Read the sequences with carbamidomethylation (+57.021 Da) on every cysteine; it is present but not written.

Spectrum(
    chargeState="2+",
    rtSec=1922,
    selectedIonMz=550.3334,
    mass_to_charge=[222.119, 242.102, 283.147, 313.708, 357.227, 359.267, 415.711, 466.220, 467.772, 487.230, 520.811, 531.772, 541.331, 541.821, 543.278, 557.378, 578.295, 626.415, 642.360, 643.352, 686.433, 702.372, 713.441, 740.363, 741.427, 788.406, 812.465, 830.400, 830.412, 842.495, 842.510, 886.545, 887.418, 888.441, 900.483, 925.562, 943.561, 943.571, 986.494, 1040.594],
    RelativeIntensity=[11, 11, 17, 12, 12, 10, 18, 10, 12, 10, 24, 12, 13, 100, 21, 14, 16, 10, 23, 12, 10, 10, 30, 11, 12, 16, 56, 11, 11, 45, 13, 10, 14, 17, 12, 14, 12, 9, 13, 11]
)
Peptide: RGSIEVVALR
Confidence: 99%
Modifications: none
Formula: C47H86N16O14
Error: +1.2 ppm
Explained intensity: 36%
Cleavages seen: 7 of 9
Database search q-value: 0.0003
Organism: Candidatus Lokiarchaeum
Precursor neutral mass: 1098.652 Da
Residues whose order the peaks leave open: S3-E5
Explained peaks: parent-H2O++ (541.33); parent-NH3++ (541.82); y5 (557.38); b6 (642.36); b7 (741.43); b8 (812.47); y8 (886.55); b9 (925.56); y9 (943.56)

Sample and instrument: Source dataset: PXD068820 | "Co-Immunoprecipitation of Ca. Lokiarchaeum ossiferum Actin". Sample origin: Candidatus Lokiarchaeum ossiferum. Recorded for this sample: material: formaldehyde-crosslinked cell lysate; treatment: IgG beads (control); extract: immunoprecipitation, on-bead digest. Protein digestion was performed with trypsin. Data acquired on timsTOF HT.